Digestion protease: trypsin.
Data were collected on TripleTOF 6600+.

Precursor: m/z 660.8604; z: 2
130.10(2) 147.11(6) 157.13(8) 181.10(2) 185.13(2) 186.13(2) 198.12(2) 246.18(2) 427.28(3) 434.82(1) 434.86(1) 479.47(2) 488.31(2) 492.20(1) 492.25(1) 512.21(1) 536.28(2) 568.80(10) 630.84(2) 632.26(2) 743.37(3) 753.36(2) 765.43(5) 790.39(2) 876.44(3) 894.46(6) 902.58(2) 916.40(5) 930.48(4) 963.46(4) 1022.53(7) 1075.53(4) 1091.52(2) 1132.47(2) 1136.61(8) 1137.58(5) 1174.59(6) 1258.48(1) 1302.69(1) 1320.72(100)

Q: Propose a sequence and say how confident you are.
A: AINKENYELVK [confident]

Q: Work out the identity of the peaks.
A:
246.18 → y2
488.31 → y4
894.46 → y7
1022.53 → y8
1136.61 → y9
568.80 → y9²⁺
185.13 → b2
1075.53 → b9
1174.59 → b10
876.44 → y7-H2O
157.13 → a2
1320.72 → precursor

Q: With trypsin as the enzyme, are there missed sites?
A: Uncut after K4; total 1.

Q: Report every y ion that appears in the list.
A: y2, y4, y7, y8 and y9.

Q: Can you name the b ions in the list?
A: b2, b9 and b10.